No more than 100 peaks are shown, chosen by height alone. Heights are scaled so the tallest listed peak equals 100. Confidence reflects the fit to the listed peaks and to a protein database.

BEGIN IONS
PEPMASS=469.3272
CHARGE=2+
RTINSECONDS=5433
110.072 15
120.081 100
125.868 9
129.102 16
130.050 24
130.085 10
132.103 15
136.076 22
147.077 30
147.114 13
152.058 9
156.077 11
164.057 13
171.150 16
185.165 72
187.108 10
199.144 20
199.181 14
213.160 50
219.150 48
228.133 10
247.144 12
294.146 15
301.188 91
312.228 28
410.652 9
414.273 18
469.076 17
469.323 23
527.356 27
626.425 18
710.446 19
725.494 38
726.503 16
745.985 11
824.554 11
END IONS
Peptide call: LVVVILPGK 0.99
PTMs: none | Formula: C46H84N10O10 | Error: +2.8 ppm | Explained intensity: 53% | Bond coverage: 6 of 8 | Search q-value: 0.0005 | Source protein: Protein argonaute-2 (ago2, A0A8M3AKD0) | Specificity: one end was not made by the enzyme | Residues whose order the peaks leave open: L1-V2, P7-G8
Peak labels:
mz,ion
129.102,y1-H2O
130.085,y1-NH3
147.114,y1
171.150,internal VV-CO
185.165,a2
187.108,y2-NH3
199.144,internal VV
213.160,b2
301.188,y3
312.228,b3
414.273,y4
469.323,prec++
527.356,y5
626.425,y6
725.494,y7
726.503,y7 M+1

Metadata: Organism(s): Danio rerio. Recorded for this sample: material: gut; genotype: wild type. Proteolysis was carried out with trypsin. Mass spectrometer Orbitrap Exploris 480, fragmentation HCD.